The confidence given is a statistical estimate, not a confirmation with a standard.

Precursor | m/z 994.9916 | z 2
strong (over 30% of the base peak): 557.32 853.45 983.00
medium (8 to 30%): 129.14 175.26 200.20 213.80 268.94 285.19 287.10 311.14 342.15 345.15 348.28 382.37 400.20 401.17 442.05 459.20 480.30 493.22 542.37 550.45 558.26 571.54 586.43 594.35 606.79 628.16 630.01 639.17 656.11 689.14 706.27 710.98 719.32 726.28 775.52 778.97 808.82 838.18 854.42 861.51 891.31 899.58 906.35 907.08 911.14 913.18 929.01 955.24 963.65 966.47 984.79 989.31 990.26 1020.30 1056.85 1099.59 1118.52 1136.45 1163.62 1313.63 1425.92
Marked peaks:
853.45	y8
557.32	y5
628.16	y6
1099.59	y10
287.10	b3
854.42	y8 isotope
966.47	y9-H2O
345.15	y3
1313.63	y12
200.20	b2
175.26	y1
606.79	y11++
550.45	y10++
1118.52	b10-H2O
1136.45	b10
400.20	b4
Likeliest peptide: AQSLFETLDMPQAPDGLR
Assignment confidence: 99%
Not ruled out: n/a
Modified residues: none | Chemical formula: C86H137N23O29S | Mass error: +0.7 ppm | Cleavages seen: 11 of 17 | Observed mass: 1987.969 Da | Residues the ladder does not order: A1-Q2, F5-E6, D9-M10, P11-Q12, P14-D15, G16-L17

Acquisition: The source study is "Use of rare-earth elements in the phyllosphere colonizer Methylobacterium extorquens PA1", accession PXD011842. Sample: Methylorubrum extorquens PA1. Recorded for this sample: strain: PA1; material: bacterial cells; setting: in planta (Arabidopsis thaliana phyllosphere). Digestion was done with trypsin. Recorded with HCD fragmentation (instrument: Orbitrap Fusion). Fragment tolerance: 0.5 m/z.